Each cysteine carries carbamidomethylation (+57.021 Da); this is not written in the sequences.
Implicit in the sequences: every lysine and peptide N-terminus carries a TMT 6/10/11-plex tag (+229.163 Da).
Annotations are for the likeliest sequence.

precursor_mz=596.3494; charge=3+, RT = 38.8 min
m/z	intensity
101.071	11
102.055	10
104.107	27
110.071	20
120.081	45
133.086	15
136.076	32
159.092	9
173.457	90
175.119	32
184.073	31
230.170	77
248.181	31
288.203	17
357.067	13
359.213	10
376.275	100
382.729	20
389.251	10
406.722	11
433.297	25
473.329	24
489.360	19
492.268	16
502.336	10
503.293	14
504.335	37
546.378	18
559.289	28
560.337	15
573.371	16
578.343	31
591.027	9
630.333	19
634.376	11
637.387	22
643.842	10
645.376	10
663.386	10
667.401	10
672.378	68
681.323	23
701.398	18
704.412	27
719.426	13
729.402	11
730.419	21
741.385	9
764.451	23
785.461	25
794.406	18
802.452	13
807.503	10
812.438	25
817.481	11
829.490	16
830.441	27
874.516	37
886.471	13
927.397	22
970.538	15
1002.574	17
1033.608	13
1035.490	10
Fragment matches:
- y1 +R, 175.12
- y3 +LT, 389.25
- y4 +L, 502.34
- y5 +A, 573.37
- y6 +M, 704.41
- y8 +GI, 874.52
- y9 +Q, 1002.57
- b1 +E, 359.21
- b3 +AE, 559.29
- b4 +I, 672.38
- b5 +I, 785.46
- b7 +QG, 970.54
- imm. Q, 101.07
- imm. E, 102.06
- tag ion, 230.17
Call: EAEIIQGIMALLTR
How sure: 0.99
Mods: only the fixed ones; Molecular formula: C76[13C]4H140N19[15N]O23S; Precursor mass error: +2.1 ppm; Explained intensity: 27%; Bonds covered: 11 of 13; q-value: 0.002; Organism: Homo sapiens; Measured neutral mass: 1786.026 Da; Order not shown by the fragments: A2-E3, L12-T13

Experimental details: The material is from Homo sapiens. The sample: material: sperm from semen; clinical group: normal. Proteins were proteolysed with trypsin. Instrument: Orbitrap Fusion; fragmentation: HCD.